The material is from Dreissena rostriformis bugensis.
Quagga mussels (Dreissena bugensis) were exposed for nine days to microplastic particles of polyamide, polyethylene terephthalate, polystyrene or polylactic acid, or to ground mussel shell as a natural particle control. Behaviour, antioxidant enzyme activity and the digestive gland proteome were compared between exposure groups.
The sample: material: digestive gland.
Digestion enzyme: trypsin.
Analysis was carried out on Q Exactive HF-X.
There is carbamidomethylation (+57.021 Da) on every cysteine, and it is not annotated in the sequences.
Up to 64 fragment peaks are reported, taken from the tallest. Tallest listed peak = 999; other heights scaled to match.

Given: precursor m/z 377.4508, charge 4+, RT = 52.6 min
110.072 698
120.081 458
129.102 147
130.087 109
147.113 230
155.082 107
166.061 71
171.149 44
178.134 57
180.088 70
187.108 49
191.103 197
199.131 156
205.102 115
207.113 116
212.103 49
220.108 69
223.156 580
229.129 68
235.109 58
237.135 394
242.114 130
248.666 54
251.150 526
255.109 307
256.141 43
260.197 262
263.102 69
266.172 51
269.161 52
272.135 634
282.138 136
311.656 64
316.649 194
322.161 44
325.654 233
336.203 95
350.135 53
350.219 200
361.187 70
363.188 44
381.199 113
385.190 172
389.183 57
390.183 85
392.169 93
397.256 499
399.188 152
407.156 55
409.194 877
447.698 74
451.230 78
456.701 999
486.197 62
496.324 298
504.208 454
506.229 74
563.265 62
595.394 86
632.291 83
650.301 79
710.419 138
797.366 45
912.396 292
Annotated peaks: 110.072 imm. H; 120.081 imm. F; 129.102 y1-18; 130.087 y1-17; 147.113 y1; 155.082 PG internal; 205.102 b3^2+; 207.113 SF-28 internal; 235.109 SF internal; 237.135 VH internal; 242.114 PGS internal; 255.109 b2-17; 263.102 FD internal; 272.135 b2; 282.138 b5^2+; 316.649 b6-18^2+; 325.654 b6^2+; 336.203 VHV internal; 350.135 SFD internal; 350.219 IVH internal; 381.199 a3; 389.183 PGSF internal; 390.183 b7-18^2+; 392.169 b3-17; 399.188 b7^2+; 407.156 GSFD internal; 409.194 b3; 447.698 b8-18^2+; 456.701 b8^2+; 504.208 PGSFD internal; 563.265 b5; 595.394 y5; 632.291 b6-18; 650.301 b6; 710.419 y6; 797.366 b7; 912.396 b8
Potential peptides:
* DRHPGSFDIVHVK 90%
* DRHPGSFDVIHVK 5%
The peaks leave doubt about the order of one residue pair.
Mods: none
Molecular formula: C67H103N21O19
Calculated monoisotopic mass: 1505.7739 Da
Error: +0.1 ppm
Explained intensity: 68%
Bonds covered: 7 of 12
Protein: 40S ribosomal protein S4 (DPMN_049234, A0A9D4HLY9)
Position in protein: 200-212
Observed mass: 1505.774 Da
Residues the ladder does not order: D1-R2, P4-G5, I9-V12